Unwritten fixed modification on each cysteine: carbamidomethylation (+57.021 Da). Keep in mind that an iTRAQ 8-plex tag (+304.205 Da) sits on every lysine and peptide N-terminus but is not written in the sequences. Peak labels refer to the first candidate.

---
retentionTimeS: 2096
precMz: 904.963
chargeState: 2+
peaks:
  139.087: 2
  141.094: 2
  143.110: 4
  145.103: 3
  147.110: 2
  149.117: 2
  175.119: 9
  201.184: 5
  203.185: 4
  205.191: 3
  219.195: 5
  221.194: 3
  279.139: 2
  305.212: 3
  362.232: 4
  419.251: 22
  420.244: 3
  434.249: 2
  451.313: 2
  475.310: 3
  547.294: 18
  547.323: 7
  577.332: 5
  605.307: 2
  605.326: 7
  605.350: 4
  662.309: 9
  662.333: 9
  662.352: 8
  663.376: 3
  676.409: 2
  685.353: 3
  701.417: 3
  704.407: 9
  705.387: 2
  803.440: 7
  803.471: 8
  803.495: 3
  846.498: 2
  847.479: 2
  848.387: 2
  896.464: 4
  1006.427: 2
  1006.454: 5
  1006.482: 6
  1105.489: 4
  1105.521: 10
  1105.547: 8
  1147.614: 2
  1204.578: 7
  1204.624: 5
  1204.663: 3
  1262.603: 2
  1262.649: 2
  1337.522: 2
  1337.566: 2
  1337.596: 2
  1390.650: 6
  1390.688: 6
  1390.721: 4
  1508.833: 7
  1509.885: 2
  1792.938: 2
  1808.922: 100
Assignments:
  175.119 y1
  305.212 tag ion
  419.251 b1
  547.294 y4
  577.332 a2
  605.326 b2
  662.333 y5
  676.409 a3
  704.407 b3
  803.471 b4
  848.387 y7
  896.464 parent-NH3++
  1006.454 y9
  1105.521 y10
  1147.614 b8
  1204.578 y11
  1262.649 b9
  1390.688 y12
  1808.922 parent
Call: NWVVTGADDMQIR - 99%
Modified residues: only the fixed ones
Calculated monoisotopic mass: 1807.9194 Da
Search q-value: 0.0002
From protein: Coatomer subunit beta' (COPB2, A0ABI7XSD1)
Position in protein: 70-82
Neutral mass: 1807.911 Da
Order taken from the database: T5-G6, A7-D8, M10-I12

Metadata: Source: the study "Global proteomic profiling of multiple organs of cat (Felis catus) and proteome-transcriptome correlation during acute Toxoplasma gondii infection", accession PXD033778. Sample: Felis catus. The sample: time: 7 days post-infection. Proteolytic enzyme: trypsin. Note that the instrument was TripleTOF 5600.